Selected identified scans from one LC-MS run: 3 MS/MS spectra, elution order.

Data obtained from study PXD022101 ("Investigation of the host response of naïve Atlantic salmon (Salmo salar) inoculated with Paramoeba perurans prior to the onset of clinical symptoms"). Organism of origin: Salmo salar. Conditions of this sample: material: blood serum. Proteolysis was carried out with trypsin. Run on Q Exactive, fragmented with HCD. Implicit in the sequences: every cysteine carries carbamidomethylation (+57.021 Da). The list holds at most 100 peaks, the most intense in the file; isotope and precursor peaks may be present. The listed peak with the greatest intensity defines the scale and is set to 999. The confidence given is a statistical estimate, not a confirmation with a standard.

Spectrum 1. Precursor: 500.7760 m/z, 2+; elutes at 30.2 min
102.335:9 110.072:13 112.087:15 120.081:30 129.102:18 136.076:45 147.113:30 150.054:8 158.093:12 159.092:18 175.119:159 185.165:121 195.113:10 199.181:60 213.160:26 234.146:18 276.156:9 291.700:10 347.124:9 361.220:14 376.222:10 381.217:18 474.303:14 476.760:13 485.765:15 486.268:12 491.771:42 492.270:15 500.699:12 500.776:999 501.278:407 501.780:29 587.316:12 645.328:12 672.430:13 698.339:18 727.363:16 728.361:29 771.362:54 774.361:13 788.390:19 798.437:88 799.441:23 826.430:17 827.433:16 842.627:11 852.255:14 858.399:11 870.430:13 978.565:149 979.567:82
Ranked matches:
- LVYEISVR with a sodium ion in place of a proton (+21.982 Da); the site is not settled, 0.90
Identified fragments: y1+ (175.119) | y3+ (361.220) | y4+ (474.303) | y6+ (788.390) | b2+ (213.160) | b3+ (376.222) | b6+ (727.363) | b7+ (826.430) | y1-NH3+ (158.093) | y6-NH3+ (771.362) | y7-NH3+ (870.430) | a2+ (185.165) | a7+ (798.437) | precursor-H2O++ (491.771) | precursor++ (500.776) | R-NH3 immonium (112.087) | Y immonium (136.076) | precursor-H2O++ isotope (492.270) | precursor++ isotope (501.278) | precursor++ 2nd isotope (501.780) | a7+ isotope (799.441) | b7+ isotope (827.433)

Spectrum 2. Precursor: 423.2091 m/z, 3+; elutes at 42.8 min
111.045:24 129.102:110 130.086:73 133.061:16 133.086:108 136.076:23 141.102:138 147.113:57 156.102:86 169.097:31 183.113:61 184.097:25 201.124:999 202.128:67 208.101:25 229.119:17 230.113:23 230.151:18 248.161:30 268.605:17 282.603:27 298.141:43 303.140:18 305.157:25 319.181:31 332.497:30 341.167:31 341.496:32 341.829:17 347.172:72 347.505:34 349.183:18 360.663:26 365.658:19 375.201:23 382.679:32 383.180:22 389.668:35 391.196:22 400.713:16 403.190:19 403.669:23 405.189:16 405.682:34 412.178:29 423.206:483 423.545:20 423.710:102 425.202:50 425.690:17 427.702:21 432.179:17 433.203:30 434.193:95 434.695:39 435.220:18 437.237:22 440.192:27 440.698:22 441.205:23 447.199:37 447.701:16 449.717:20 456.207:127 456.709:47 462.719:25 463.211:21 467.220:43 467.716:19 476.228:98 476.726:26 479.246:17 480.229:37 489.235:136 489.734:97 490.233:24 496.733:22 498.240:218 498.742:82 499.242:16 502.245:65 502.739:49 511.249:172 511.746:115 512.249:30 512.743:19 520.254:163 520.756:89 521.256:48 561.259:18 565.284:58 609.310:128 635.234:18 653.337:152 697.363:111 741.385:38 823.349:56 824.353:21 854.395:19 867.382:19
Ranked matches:
- DIPAEIETLTK with a calcium ion in place of two protons (+37.947 Da); the site is not settled, 0.90
Identified fragments: y1+ (147.113) | y2+ (248.161) | y9++ (520.254) | y9+++ (347.172) | b2+ (229.119) | y1-H2O+ (129.102) | y1-NH3+ (130.086) | y2-H2O+ (230.151) | y8-H2O++ (462.719) | y8-NH3++ (463.211) | y9-H2O++ (511.249) | a2+ (201.124) | precursor+++ (423.206) | a2+ isotope (202.128) | y9+++ isotope (347.505) | y9-H2O++ isotope (511.746) | y9-H2O++ 2nd isotope (512.249) | y9++ isotope (520.756) | y9++ 2nd isotope (521.256)

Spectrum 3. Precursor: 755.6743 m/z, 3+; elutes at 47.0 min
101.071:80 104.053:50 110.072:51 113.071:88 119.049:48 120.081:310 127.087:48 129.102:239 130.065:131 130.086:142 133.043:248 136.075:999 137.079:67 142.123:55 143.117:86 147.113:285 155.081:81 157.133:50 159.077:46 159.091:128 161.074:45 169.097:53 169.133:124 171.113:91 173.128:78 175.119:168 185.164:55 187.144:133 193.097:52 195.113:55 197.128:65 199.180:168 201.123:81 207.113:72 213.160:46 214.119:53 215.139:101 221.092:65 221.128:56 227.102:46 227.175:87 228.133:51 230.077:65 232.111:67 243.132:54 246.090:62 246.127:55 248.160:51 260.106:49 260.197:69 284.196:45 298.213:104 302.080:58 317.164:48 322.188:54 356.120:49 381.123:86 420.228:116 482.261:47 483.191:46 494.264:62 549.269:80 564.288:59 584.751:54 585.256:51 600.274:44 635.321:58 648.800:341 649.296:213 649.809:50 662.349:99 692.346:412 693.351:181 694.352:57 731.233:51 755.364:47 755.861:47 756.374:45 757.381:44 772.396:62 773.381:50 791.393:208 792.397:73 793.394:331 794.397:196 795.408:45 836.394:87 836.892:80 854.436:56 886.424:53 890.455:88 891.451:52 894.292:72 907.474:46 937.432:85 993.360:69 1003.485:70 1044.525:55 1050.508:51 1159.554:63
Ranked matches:
- YGCNVDYVLDGPVEIECLK and a sodium ion in place of a proton (+21.982 Da), position not fixed by the fragments, 0.90
Identified fragments: y1+ (147.113) | y2+ (260.197) | y3+ (420.228) | y4+ (549.269) | y5+ (662.349) | y6+ (791.393) | y7+ (890.455) | y8++ (494.264) | y9+ (1044.525) | y10+ (1159.554) | y14++ (836.394) | b2+ (221.092) | b3+ (381.123) | b6+ (731.233) | b7+ (894.292) | b8+ (993.360) | y1-H2O+ (129.102) | y1-NH3+ (130.086) | y6-H2O+ (773.381) | a2+ (193.097) | C(cam) immonium (133.043) | Y immonium (136.075) | Y immonium isotope (137.079) | y6+ isotope (792.397) | y14++ isotope (836.892) | y7+ isotope (891.451)